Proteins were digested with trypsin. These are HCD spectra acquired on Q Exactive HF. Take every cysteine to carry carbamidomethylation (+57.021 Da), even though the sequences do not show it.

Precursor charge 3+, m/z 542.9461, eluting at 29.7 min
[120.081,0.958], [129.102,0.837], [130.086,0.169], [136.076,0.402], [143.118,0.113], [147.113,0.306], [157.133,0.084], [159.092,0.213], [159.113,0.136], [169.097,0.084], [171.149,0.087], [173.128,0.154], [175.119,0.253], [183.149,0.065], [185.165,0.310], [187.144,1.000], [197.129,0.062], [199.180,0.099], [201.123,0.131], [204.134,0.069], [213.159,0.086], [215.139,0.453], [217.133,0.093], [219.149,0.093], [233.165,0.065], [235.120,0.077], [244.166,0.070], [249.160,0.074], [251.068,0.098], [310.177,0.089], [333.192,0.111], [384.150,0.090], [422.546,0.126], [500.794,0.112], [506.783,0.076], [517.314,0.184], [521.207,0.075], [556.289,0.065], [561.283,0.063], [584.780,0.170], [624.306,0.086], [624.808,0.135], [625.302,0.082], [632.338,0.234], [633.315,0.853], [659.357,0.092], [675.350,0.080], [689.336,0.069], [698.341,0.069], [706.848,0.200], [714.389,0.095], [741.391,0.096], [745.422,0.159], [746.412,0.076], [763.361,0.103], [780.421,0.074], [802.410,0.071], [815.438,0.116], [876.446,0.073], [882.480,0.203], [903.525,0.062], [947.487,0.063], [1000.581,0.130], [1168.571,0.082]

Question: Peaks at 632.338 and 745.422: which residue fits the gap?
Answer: Between the peaks lies a gap of 113.084, matching leucine or isoleucine (L/I), for which the residue mass is 113.084.

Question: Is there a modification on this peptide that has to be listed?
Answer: No, nothing to report.

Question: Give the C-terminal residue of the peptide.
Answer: Arginine (R).

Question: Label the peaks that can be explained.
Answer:
| m/z | ion |
|---|---|
| 175.119 | y1+ |
| 517.314 | y4+ |
| 632.338 | y5+ |
| 745.422 | y6+ |
| 882.480 | y7+ |
| 1168.571 | y10+ |
| 633.315 | y11++ |
| 422.546 | y11+++ |
| 706.848 | y12++ |
| 215.139 | b2+ |
| 624.306 | y11-H2O++ |
| 624.808 | y11-NH3++ |
| 698.341 | y12-NH3++ |
| 197.129 | b2-H2O+ |
| 187.144 | a2+ |
| 384.150 | int PGND |
| 521.207 | int PGNDH |
| 120.081 | imm(F) |

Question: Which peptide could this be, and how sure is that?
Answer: TLFPGNDHIDQLTR
Reliability: 99%
Also possible: n/a